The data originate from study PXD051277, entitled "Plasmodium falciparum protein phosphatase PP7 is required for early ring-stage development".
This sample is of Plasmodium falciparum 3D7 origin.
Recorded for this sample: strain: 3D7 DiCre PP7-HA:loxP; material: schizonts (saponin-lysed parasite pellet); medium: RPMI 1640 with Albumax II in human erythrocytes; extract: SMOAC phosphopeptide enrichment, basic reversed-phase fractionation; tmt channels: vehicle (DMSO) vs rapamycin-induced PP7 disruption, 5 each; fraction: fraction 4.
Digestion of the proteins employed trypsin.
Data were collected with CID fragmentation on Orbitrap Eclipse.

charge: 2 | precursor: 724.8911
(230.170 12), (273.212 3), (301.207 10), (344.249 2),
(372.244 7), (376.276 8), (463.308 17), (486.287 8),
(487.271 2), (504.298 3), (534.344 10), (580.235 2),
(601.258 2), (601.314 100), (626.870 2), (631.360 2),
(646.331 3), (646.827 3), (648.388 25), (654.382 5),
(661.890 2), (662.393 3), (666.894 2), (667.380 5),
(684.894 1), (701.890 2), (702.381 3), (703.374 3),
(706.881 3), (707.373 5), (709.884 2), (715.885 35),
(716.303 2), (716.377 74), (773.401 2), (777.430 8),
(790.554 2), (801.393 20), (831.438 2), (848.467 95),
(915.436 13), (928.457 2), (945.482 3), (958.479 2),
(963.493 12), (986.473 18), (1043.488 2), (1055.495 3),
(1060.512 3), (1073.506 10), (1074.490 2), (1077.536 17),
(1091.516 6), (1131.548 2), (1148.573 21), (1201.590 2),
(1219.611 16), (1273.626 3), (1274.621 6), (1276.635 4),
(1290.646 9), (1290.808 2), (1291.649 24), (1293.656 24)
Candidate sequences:
* [TMT6plex]-AANDAENASK[TMT6plex]: confident
Modified residues: a TMT 6/10/11-plex tag on the N-terminus and a TMT 6/10/11-plex tag on K10
Chemical formula: C54[13C]8H103N15[15N]2O22
Calculated mass: 1447.7673 Da
Error: +0.3 ppm
Share of listed intensity explained: 78%
Cleavages seen: 9 of 9
Residues whose order the peaks leave open: none
Peak labels: 376.276 y(1) | 463.308 y(2) | 534.344 y(3) | 648.388 y(4) | 777.430 y(5) | 848.467 y(6) | 963.493 y(7) | 1077.536 y(8) | 1148.573 y(9) | 301.207 b(1) | 372.244 b(2) | 486.287 b(3) | 601.314 b(4) | 801.393 b(6) | 915.436 b(7) | 986.473 b(8) | 1073.506 b(9) | 631.360 y(4)-NH3 | 831.438 y(6)-NH3 | 945.482 y(7)-H2O | 1060.512 y(8)-NH3 | 1131.548 y(9)-NH3 | 1055.495 b(9)-H2O | 273.212 a(1) | 344.249 a(2) | 773.401 a(6) | 958.479 a(8) | 715.885 precursor-H2O++ | 716.377 precursor-NH3++ | 230.170 tag ion